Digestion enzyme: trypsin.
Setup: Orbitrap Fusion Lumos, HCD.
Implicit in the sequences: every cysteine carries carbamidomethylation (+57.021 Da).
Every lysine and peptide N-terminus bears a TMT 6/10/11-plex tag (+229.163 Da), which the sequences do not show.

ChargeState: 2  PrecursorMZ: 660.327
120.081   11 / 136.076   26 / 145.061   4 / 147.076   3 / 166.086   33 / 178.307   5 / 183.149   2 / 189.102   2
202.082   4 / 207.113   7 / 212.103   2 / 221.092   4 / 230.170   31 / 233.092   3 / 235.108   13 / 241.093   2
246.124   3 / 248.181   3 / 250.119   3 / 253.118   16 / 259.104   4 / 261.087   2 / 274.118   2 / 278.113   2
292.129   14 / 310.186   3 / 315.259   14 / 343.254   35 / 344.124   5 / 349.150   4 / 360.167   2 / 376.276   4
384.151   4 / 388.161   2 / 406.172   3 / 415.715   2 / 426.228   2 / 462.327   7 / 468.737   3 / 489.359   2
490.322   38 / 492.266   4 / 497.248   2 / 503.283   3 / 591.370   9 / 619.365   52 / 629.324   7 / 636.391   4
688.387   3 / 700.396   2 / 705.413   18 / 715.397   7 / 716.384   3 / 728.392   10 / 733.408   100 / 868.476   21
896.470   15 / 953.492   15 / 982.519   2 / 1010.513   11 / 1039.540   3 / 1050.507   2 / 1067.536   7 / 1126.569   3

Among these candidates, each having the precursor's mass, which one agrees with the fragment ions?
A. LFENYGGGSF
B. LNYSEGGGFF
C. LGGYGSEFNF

A fits best. Matched b and y ions stand at 10 for A, 2 for B and 2 for C.

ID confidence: 0.99
Fragment annotation: 166.086 [y1+] | 253.118 [y2+] | 343.254 [b1+] | 490.322 [b2+] | 619.365 [b3+] | 733.408 [b4+] | 896.470 [b5+] | 953.492 [b6+] | 1010.513 [b7+] | 1067.536 [b8+] | 235.108 [y2-H2O+] | 292.129 [y3-H2O+] | 349.150 [y4-H2O+] | 406.172 [y5-H2O+] | 715.397 [b4-H2O+] | 716.384 [b4-NH3+] | 1050.507 [b8-NH3+] | 315.259 [a1+] | 462.327 [a2+] | 591.370 [a3+] | 705.413 [a4+] | 868.476 [a5+] | 982.519 [a7+] | 1039.540 [a8+] | 145.061 [internal GS] | 202.082 [internal GGS] | 221.092 [internal YG] | 250.119 [internal NY-CO] | 259.104 [internal GGGS] | 278.113 [internal NY] | 120.081 [immonium F] | 136.076 [immonium Y] | 230.170 [whole tag]